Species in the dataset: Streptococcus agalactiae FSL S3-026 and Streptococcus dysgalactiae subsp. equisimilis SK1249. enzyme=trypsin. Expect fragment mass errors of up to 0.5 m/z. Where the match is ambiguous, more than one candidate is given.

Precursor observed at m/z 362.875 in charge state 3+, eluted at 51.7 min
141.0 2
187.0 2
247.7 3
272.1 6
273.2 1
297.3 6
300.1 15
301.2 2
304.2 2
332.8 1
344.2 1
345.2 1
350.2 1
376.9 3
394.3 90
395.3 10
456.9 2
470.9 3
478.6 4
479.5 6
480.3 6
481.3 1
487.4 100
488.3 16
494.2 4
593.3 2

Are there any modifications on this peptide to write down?
None to report.

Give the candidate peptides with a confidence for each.
* LWGHLGYLK - 0.99

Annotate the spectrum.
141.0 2 unknown
187.0 2 unknown
247.7 3 b4++
272.1 6 a2
273.2 1 unknown
297.3 6 y5++
300.1 15 b2
301.2 2 unknown
304.2 2 unknown
332.8 1 unknown
344.2 1 unknown
345.2 1 unknown
350.2 1 unknown
376.9 3 unknown
394.3 90 y7++
395.3 10 unknown
456.9 2 unknown
470.9 3 b8++
478.6 4 unknown
479.5 6 unknown
480.3 6 unknown
481.3 1 unknown
487.4 100 y8++
488.3 16 unknown
494.2 4 b4
593.3 2 y5

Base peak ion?
Ion: y8++. m/z: 487.4. Corresponds to the last 8 residues (WGHLGYLK), charge 2+.

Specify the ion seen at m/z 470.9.
Peak at m/z 470.9, assigned b8++: the first 8 residues (LWGHLGYL), charge 2+.